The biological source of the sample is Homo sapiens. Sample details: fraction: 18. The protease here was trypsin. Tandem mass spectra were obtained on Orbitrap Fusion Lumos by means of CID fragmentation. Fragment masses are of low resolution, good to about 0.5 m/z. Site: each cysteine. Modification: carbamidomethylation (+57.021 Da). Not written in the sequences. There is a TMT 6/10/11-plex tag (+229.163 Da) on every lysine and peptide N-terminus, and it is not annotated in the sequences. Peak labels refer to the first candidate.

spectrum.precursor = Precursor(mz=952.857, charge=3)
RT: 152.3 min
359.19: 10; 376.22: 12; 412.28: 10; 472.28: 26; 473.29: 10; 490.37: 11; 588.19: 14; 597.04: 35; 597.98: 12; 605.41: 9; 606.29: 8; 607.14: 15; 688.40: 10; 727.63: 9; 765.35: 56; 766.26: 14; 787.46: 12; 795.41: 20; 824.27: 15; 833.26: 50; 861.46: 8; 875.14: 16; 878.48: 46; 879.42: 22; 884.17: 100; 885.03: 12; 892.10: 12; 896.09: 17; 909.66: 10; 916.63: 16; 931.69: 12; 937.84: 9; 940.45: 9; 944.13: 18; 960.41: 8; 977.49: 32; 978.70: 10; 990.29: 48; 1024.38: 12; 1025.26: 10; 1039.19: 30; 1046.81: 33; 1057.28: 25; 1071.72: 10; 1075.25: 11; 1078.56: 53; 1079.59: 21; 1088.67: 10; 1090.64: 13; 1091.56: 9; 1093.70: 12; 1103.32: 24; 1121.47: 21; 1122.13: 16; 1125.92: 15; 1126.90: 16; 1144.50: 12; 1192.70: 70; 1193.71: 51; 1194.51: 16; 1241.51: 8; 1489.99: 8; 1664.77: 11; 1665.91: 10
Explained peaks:
376.22: y1+
490.37: y2+
605.41: y3+
765.35: y4+
878.48: y5+
977.49: y6+
1090.64: y7+
1664.77: y12+
833.26: y12++
1144.50: y18++
359.19: b1+
472.28: b2+
795.41: b5+
1192.70: b9+
597.04: b9++
884.17: b14++
940.45: b15++
990.29: b16++
1046.81: b17++
1126.90: b18++
861.46: y5-NH3+
875.14: b14-H2O++
931.69: b15-H2O++
766.26: y4+ M+1
879.42: y5+ M+1
1091.56: y7+ M+1
1193.71: b9+ M+1
1665.91: y12+ M+1
Suggested sequence: EIPPELGNLPSLNYLVLCDNK
Probability correct: 99%
Mods: only the fixed ones | Calculated mass: 2855.5509 Da | Matched intensity: 59% | Bond coverage: 12 of 20 | Neutral mass: 2855.549 Da